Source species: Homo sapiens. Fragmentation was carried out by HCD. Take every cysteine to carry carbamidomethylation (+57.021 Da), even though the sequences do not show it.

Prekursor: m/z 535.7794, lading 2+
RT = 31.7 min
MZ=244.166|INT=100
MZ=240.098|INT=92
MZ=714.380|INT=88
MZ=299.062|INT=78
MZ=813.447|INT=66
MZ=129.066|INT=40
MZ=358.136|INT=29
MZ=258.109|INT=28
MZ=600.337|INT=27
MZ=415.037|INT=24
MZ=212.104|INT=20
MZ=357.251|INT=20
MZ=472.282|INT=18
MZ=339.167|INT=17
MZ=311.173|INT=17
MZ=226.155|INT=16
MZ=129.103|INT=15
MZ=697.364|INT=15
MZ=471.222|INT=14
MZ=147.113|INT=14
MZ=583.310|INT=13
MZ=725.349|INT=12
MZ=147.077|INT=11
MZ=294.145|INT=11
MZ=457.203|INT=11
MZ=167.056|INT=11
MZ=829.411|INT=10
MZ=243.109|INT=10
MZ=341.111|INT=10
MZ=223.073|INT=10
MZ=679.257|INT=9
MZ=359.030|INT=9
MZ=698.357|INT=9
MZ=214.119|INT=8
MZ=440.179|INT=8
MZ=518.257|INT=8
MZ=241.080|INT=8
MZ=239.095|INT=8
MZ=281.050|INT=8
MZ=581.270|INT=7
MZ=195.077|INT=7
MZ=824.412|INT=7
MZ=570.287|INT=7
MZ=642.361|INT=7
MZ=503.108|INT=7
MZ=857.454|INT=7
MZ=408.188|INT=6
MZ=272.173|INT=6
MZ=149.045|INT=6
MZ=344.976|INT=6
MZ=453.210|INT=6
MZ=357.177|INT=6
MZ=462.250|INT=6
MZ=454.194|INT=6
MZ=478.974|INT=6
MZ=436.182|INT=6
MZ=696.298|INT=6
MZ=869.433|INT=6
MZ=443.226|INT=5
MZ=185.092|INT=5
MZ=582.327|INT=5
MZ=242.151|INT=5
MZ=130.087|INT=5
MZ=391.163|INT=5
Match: EQVNQDLPK (confidence 99%)
Elemental formula: C45H75N13O17 | Theoretical neutral mass: 1069.5404 Da | Precursor mass error: +3.6 ppm | Intensity explained: 60% | Bond coverage: 7 of 8 | Species: Homo sapiens | Observed mass: 1069.544 Da
Annotated peaks:
- 147.113: y1
- 244.166: y2
- 357.251: y3
- 472.282: y4
- 600.337: y5
- 714.380: y6
- 813.447: y7
- 258.109: b2
- 357.177: b3
- 471.222: b4
- 129.103: y1-H2O
- 130.087: y1-NH3
- 226.155: y2-H2O
- 582.327: y5-H2O
- 583.310: y5-NH3
- 462.250: y8-H2O^2+
- 240.098: b2-H2O
- 241.080: b2-NH3
- 339.167: b3-H2O
- 453.210: b4-H2O
- 454.194: b4-NH3
- 581.270: b5-H2O
- 696.298: b6-H2O
- 443.226: a4
- 214.119: VN internal
- 243.109: NQ internal
- 358.136: NQD internal
- 457.203: VNQD internal